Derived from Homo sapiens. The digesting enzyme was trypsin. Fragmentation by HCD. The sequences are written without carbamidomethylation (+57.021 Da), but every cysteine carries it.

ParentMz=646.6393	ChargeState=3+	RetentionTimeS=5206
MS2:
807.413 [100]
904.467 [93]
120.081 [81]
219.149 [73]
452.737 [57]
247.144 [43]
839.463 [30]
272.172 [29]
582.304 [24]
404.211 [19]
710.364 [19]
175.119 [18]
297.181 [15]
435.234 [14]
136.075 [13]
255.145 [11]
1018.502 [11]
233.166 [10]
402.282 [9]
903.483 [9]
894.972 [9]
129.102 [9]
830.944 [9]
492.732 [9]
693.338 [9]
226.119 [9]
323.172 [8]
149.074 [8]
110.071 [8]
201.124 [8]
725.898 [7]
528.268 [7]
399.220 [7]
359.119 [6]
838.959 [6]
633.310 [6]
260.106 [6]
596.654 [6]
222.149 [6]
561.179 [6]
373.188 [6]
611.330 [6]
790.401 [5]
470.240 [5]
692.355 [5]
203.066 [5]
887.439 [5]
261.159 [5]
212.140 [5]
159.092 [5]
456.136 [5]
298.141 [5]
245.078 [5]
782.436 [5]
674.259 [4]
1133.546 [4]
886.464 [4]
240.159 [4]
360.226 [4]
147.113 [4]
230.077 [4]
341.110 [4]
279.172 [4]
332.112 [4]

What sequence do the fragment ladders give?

The precursor ion (m/z 646.6393, charge 3+) has a neutral mass of 1936.896 Da.

From a start of water plus a proton (19.018), the y ions read from the C-terminal end:
y1 175.119: +156.101 = R
y2 272.172: +97.053 = P
y3 435.234: +163.062 = Y
y4 582.304: +147.070 = F
y5 710.364: +128.060 = Q
y6 807.413: +97.049 = P
y7 904.467: +97.054 = P
y8 1018.502: +114.035 = N
y9 1133.546: +115.044 = D
What is left from the last y ion to MH+: 804.36 = an open gap

For the b series, read from the N-terminus and start from a proton (1.007):
b2 247.144: +246.137 = possibly F + V (order not shown)
b3 360.226: +113.082 = L/I

The complement of y 1133.546 lies 445.14 from b 360.226: an open gap

Result: (246.137 Da)L(445.14 Da)DNPPQFYPR, incomplete where a mass is shown. I and L are not distinguished.

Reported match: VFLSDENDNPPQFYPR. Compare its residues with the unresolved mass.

VF weighs 246.137, for the gap of 246.137.
SDEN weighs 445.144, for the gap of 445.14.
Calculated mass 1936.896 Da; observed 1936.896 Da.

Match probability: 0.99
Fragment matches: 807.413 (y6), 904.467 (y7), 120.081 (imm F), 219.149 (a2), 452.737 (y7 2+), 247.144 (b2), 272.172 (y2), 582.304 (y4), 404.211 (y6 2+), 710.364 (y5), 175.119 (y1), 435.234 (y3), 136.075 (imm Y), 255.145 (y2-NH3), 1018.502 (y8), 233.166 (FL-CO internal), 693.338 (y5-NH3), 226.119 (PQ internal), 323.172 (PPQ internal), 201.124 (LS internal), 359.119 (DEN internal), 373.188 (PQF internal), 470.240 (PPQF internal), 203.066 (SD internal), 887.439 (y7-NH3), 261.159 (FL internal), 245.078 (DE internal), 1133.546 (y9), 360.226 (b3), 230.077 (ND internal), 341.110 (DEN-H2O internal)